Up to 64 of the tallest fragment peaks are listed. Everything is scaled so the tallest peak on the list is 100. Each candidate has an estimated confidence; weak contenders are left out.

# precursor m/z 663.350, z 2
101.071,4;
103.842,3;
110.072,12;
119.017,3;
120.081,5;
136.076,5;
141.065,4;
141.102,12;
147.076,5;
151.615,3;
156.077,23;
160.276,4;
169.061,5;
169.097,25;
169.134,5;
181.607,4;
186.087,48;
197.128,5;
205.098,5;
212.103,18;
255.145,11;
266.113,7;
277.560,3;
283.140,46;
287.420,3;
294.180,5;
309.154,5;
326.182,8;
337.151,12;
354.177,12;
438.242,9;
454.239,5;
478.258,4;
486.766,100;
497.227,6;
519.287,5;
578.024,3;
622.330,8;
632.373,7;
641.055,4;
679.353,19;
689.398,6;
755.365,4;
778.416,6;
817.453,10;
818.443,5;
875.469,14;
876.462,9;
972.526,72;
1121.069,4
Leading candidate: ANPAPPVGPALGQH - very strong
Calculated monoisotopic mass: 1324.6888 Da
Explained intensity: 81%
Bonds covered: 9 of 13
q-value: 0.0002
Observed mass: 1324.685 Da
Peak labels:
  486.766 y10++
  972.526 y10
  186.087 b2
  283.140 b3
  169.097 internal PA
  156.077 y1
  679.353 y7
  212.103 internal NP
  875.469 y9
  110.072 H immonium
  141.102 internal PA-CO
  337.151 b4-NH3
  354.177 b4
  255.145 a3
  438.242 y9++
  326.182 a4
  622.330 y6
  266.113 b3-NH3
  778.416 y8
  169.061 b2-NH3
  454.239 y4
  294.180 internal PPV
  169.134 internal PV-CO
  197.128 internal PV
  478.258 y10-NH3++
  101.071 Q immonium

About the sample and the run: Protein cleavage by trypsin. Acquisition details: instrument Q Exactive HF, fragmentation HCD.